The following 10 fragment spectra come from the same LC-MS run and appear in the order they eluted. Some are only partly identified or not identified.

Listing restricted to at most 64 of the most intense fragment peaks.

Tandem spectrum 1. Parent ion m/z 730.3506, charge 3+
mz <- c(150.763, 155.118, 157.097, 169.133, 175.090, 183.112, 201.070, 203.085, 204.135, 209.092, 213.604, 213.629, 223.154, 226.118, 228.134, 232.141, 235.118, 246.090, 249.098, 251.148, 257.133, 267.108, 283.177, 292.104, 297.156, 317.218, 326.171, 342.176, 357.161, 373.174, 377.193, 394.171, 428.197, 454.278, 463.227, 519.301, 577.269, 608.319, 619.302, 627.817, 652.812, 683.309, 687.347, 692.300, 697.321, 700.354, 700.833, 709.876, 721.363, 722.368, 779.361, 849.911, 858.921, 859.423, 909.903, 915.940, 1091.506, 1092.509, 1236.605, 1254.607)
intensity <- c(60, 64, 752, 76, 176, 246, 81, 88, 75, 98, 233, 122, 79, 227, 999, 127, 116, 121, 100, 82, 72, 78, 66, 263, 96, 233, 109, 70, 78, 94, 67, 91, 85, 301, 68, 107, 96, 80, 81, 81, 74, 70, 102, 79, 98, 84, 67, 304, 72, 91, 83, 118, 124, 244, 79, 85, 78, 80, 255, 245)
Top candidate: GVAMNPVEHPHGGGNH(+15.99)QHIGK
Match probability: 15%
Close rivals: GVAMNPVEHPH(+15.99)GGGNHQHIGK, 15%; GVAMNPVEHP(+15.99)HGGGNHQHIGK, 10%; something else, 60%
The peaks do not settle the modification site.
Precursor neutral mass: 2188.030 Da
Peak labels (first sequence):
204.135 y2
317.218 y3
454.278 y4
1254.607 y12
858.921 y16 2+
915.940 y17 2+
157.097 b2
228.134 b3
619.302 y12-NH3 2+
849.911 y16-H2O 2+
326.171 int(PVE)
463.227 int(PVEH)
859.423 y16 2+ M+1

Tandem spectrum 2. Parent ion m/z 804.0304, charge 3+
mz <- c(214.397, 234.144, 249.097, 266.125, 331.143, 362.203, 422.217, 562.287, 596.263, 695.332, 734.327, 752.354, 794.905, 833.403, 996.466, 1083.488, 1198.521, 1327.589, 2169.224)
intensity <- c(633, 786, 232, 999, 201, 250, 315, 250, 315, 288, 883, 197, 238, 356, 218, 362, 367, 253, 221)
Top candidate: no peptide assigned
Precursor neutral mass: 2409.069 Da

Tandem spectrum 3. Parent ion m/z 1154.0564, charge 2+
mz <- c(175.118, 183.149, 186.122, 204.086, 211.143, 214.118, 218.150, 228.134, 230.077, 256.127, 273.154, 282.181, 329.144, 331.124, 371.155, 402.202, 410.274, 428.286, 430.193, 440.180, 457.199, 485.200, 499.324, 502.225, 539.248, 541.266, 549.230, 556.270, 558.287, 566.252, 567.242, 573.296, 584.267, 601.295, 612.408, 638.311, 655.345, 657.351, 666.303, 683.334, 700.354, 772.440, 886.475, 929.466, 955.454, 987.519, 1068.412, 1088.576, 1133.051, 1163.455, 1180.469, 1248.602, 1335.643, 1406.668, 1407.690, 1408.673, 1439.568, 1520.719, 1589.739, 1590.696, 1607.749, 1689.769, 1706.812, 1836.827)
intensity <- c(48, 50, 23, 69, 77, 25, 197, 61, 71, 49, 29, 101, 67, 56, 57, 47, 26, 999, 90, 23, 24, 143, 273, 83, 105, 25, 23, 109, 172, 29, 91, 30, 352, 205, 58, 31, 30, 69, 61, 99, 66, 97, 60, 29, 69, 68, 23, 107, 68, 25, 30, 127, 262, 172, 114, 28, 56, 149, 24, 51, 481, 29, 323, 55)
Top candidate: K(+43.01)TDNVVSNASC(+57.02)TTNC(+57.02)LAPLAK
Match probability: 85%
Close rivals: (+43.01)-KTDNVVSNASC(+57.02)TTNC(+57.02)LAPLAK, 5%
The peaks do not settle the modification site.
Mods: carbamylation on K1, carbamidomethylation on C11 and carbamidomethylation on C15; Calculated monoisotopic mass: 2306.0995 Da; From protein: Glyceraldehyde-3-phosphate dehydrogenase (DPMN_123012, A0A9D4GTI0); Precursor neutral mass: 2306.098 Da; Residues whose order the peaks leave open: K1-T2, D3-N4, P18-L19, A20-K21
Peak labels (first sequence):
218.150 y2
428.286 y4
499.324 y5
612.408 y6
772.440 y7
886.475 y8
987.519 y9
1088.576 y10
1248.602 y11
1335.643 y12
1406.668 y13
1520.719 y14
1607.749 y15
1706.812 y16
273.154 b2
502.225 b4
601.295 b5
700.354 b6
410.274 y4-H2O
1589.739 y15-H2O
1689.769 y16-NH3
256.127 b2-NH3
371.155 b3-NH3
485.200 b4-NH3
584.267 b5-NH3
683.334 b6-NH3
955.454 b9-NH3
573.296 a5
183.149 int(PL-CO)
186.122 int(NV-CO)
211.143 int(PL)
214.118 int(NV)
230.077 int(DN)
282.181 int(LAP)
329.144 int(DNV)
331.124 int(TDN)
430.193 int(TDNV)

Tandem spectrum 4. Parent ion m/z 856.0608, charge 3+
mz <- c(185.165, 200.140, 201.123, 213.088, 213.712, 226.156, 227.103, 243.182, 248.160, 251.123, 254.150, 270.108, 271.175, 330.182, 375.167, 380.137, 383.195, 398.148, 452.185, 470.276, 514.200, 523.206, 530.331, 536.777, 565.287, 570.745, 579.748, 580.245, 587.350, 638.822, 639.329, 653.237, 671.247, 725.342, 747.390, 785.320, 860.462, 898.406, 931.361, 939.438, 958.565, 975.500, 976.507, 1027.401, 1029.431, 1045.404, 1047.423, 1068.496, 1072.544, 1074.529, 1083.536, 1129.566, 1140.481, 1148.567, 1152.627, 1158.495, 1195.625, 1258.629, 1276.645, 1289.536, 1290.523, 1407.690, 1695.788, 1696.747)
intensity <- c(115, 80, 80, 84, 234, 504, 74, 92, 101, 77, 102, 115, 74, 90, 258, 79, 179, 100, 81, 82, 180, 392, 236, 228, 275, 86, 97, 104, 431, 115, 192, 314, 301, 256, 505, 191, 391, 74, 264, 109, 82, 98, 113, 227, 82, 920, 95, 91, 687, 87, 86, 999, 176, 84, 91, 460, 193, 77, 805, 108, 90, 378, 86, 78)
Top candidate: EMHGESPYNIMFGPDIC(+57.02)GPGTKK via the M+1 peak
Match probability: 99%
Close rivals: none in contention
Mods: carbamidomethylation on C17; Calculated monoisotopic mass: 2564.1498 Da; From protein: Calreticulin (DPMN_030533, A0A9D4RI67); Precursor neutral mass: 2565.161 Da (M+1 peak); Residues whose order the peaks leave open: E1-H3, G4-S6, P7-Y8, P19-K23
Peak labels:
530.331 y5
587.350 y6
747.390 y7
860.462 y8
975.500 y9
1072.544 y10
536.777 y10 2+
1129.566 y11
565.287 y11 2+
1276.645 y12
638.822 y12 2+
1407.690 y13
398.148 b3
671.247 b6
931.361 b8
1045.404 b9
523.206 b9 2+
1158.495 b10
579.748 b10 2+
1289.536 b11
1258.629 y12-H2O
939.438 y17-NH3 2+
380.137 b3-H2O
653.237 b6-H2O
1027.401 b9-H2O
514.200 b9-H2O 2+
1140.481 b10-H2O
570.745 b10-H2O 2+
213.088 int(PD)
270.108 int(GPD)
375.167 int(PYN)
383.195 int(GPDI)
580.245 b10 2+ M+1
639.329 y12 2+ M+1
976.507 y9 M+1

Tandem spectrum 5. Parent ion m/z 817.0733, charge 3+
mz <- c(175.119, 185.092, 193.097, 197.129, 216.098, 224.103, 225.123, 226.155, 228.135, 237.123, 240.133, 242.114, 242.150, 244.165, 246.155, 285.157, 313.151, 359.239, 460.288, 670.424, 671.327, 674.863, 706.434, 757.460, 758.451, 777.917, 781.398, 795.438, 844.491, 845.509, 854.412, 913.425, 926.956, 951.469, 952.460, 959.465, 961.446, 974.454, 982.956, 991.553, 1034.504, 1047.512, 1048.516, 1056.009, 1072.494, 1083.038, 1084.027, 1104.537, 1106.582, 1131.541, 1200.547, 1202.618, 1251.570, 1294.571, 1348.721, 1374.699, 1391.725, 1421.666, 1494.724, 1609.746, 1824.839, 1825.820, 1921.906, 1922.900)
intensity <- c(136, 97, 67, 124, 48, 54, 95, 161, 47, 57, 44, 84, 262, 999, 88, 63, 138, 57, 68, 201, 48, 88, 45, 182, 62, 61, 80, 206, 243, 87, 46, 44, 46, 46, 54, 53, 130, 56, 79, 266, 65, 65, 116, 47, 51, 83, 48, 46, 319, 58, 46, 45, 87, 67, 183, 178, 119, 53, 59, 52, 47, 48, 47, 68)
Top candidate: unassigned
Precursor neutral mass: 2448.198 Da

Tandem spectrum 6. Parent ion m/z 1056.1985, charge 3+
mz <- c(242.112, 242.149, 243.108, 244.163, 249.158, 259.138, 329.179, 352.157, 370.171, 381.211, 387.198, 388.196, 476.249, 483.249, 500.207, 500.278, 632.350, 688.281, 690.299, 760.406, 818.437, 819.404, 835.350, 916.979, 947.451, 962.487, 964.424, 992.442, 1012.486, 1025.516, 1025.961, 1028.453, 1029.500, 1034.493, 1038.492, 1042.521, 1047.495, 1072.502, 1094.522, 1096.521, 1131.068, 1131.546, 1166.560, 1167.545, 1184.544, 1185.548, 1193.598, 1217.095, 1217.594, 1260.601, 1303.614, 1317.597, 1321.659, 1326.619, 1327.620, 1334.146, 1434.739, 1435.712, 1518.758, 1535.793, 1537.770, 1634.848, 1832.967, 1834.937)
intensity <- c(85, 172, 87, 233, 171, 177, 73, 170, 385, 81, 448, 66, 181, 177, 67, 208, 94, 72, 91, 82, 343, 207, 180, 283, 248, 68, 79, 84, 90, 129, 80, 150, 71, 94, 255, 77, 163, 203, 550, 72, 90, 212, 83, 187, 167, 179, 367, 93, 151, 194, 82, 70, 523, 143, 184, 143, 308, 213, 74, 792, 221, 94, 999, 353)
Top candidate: K(+43.01)SQIFSTAADNQPTVTIQVFEGERPMTK
Match probability: 65%
Close rivals: (+43.01)-KSQIFSTAADNQPTVTIQVFEGERPMTK, 25%
The peaks do not settle the modification site.
From protein: Uncharacterized protein (DPMN_156142, A0A9D4FP92); Precursor neutral mass: 3165.574 Da
Peak labels (first sequence):
476.249 y4
632.350 y5
947.451 y8
1094.522 y9
1193.598 y10
1321.659 y11
1434.739 y12
1535.793 y13
1634.848 y14
1832.967 y16
916.979 y16 2+
1131.068 y20 2+
1217.095 y22 2+
1260.601 y23 2+
1334.146 y24 2+
259.138 b2
387.198 b3
500.278 b4
1303.614 y11-H2O
1518.758 y13-NH3
1029.500 y18-NH3 2+
242.112 b2-NH3
370.171 b3-NH3
483.249 b4-NH3
1317.597 b12-NH3
1166.560 b21-NH3 2+
242.149 int(QI)
243.108 int(NQ)
329.179 int(SQI)
1217.594 y22 2+ M+1

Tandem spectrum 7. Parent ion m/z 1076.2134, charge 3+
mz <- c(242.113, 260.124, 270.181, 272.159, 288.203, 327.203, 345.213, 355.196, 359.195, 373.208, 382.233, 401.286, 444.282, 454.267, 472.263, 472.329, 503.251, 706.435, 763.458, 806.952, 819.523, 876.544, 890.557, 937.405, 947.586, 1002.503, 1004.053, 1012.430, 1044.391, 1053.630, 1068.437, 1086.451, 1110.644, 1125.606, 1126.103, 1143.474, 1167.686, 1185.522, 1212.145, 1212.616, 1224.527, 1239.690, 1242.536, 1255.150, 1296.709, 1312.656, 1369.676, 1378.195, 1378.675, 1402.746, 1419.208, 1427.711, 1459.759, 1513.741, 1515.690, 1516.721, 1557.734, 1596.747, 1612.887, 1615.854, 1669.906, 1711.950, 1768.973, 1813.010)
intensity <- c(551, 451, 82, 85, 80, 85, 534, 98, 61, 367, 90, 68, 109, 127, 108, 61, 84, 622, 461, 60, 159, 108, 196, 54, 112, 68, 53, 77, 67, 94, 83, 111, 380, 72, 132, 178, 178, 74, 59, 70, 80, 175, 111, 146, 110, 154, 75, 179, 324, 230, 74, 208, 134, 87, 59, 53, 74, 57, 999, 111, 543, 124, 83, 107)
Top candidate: TTGIVMDSGDGVSH(+57.02)TVPIYEGYALPHAILR
Match probability: 75%
Close rivals: something else, 25%
Precursor neutral mass: 3225.618 Da
Peak labels:
288.203 y2
401.286 y3
472.329 y4
706.435 y6
819.523 y7
890.557 y8
1053.630 y9
1110.644 y10
1239.690 y11
1402.746 y12
1612.887 y14
806.952 y14 2+
1711.950 y15
1813.010 y16
1004.053 y17 2+
1125.606 y20 2+
1255.150 y23 2+
1312.656 y24 2+
1378.195 y25 2+
1427.711 y26 2+
260.124 b3
373.208 b4
1515.690 b15
345.213 y6-NH3 2+
1369.676 y25-NH3 2+
1419.208 y26-NH3 2+
242.113 b3-H2O
355.196 b4-H2O
454.267 b5-H2O
1596.747 b16-H2O
270.181 int(GIV)
272.159 int(TGI)
503.251 int(PIYE)
1126.103 y20 2+ M+1

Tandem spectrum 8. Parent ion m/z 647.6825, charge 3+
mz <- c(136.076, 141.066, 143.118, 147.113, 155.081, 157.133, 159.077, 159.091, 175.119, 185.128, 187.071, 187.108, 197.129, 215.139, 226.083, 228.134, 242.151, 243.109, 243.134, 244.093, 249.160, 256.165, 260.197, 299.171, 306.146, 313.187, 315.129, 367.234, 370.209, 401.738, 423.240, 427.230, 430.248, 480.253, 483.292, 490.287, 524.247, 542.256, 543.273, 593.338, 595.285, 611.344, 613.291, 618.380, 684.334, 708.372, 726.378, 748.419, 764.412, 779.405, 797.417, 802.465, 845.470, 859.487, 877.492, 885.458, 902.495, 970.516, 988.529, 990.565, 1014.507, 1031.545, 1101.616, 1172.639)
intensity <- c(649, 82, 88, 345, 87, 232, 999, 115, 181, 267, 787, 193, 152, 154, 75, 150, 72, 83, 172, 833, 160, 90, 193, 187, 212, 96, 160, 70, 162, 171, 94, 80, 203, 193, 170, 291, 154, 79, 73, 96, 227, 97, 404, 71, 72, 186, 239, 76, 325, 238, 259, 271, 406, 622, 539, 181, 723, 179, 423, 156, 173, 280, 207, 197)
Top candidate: unidentified
Precursor neutral mass: 1940.026 Da

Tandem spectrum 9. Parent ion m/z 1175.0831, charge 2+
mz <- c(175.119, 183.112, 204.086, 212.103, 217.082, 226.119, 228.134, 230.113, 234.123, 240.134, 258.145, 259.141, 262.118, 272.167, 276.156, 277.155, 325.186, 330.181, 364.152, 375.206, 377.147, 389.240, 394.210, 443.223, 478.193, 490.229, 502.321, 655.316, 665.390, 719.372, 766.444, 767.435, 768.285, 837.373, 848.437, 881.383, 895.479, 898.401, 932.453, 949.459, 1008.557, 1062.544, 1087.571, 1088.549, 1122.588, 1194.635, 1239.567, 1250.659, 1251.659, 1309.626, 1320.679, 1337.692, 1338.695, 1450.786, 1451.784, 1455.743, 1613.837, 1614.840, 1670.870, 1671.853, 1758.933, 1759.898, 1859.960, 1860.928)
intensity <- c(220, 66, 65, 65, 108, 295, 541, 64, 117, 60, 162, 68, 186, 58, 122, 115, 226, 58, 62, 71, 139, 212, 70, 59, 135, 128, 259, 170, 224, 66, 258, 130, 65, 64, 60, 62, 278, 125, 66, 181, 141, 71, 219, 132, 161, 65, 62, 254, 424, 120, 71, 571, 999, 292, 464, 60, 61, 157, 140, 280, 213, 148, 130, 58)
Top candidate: INFDTSGYISGAN(+0.98)IETYLLEK
Match probability: 95%
Close rivals: none in contention
Mods: deamidation on N13; Calculated monoisotopic mass: 2348.1424 Da; From protein: Myosin motor domain-containing protein (DPMN_026642, A0A9D4RDQ0); Precursor neutral mass: 2348.152 Da; Residues whose order the peaks leave open: I1-N2, T5-S6, A12-N13, E20-K21
Peak labels:
276.156 y2
389.240 y3
502.321 y4
665.390 y5
766.444 y6
895.479 y7
1008.557 y8
1194.635 y10
1251.659 y11
1338.695 y12
1451.784 y13
1614.840 y14
1671.853 y15
1859.960 y17
228.134 b2
375.206 b3
490.229 b4
898.401 b8
258.145 y2-H2O
1320.679 y12-H2O
881.383 b8-NH3
217.082 int(DT)
262.118 int(NF)
277.155 int(YI)
364.152 int(FDT)
377.147 int(NFD)
478.193 int(NFDT)

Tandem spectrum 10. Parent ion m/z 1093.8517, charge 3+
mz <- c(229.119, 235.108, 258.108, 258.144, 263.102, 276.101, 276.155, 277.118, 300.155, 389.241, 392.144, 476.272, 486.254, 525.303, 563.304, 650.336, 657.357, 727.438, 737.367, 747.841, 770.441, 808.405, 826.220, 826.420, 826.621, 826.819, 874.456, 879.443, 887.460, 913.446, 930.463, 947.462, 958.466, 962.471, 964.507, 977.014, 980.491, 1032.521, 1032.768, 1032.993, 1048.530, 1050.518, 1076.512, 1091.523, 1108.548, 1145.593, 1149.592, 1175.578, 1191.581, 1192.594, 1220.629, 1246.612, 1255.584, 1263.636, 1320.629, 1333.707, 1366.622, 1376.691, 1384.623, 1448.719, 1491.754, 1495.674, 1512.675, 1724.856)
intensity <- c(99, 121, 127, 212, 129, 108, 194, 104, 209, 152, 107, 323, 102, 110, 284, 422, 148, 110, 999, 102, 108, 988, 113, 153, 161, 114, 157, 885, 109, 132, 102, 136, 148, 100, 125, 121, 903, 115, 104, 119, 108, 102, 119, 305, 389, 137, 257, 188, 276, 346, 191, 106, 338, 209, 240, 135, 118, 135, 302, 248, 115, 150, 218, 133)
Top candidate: DIKEK(+43.01)LC(+57.02)YVALDFEQEM(+15.99)QTAASSSSLEK
Match probability: 85%
Close rivals: something else, 15%
Mods: carbamylation on K5, carbamidomethylation on C7 and oxidation on M17; Calculated monoisotopic mass: 3278.5323 Da; Precursor neutral mass: 3278.533 Da; Residues whose order the peaks leave open: D1-I2, K3-E4, Y8-V9, L11-D12, F13-E14, E27-K28
Peak labels:
276.155 y2
389.241 y3
476.272 y4
563.304 y5
650.336 y6
737.367 y7
808.405 y8
879.443 y9
980.491 y10
1108.548 y11
1255.584 y12
1384.623 y13
1512.675 y14
229.119 b2
486.254 b4
657.357 b5
770.441 b6
930.463 b7
1192.594 b9
1263.636 b10
1491.754 b12
258.144 y2-H2O
962.471 y10-H2O
1091.523 y11-NH3
1191.581 y12-CH4SO
1320.629 y13-CH4SO
1366.622 y13-H2O
747.841 y14-H2O 2+
913.446 b7-NH3
1076.512 b8-NH3
1175.578 b9-NH3
1246.612 b10-NH3
235.108 int(DF-CO)
258.108 int(EQ)
263.102 int(DF)
276.101 int(M(+15.99)Q)
277.118 int(FE)
300.155 int(ALD)
392.144 int(DFE)

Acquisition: Sampled organism(s): Dreissena polymorpha. Digested with trypsin. The instrument was Q Exactive.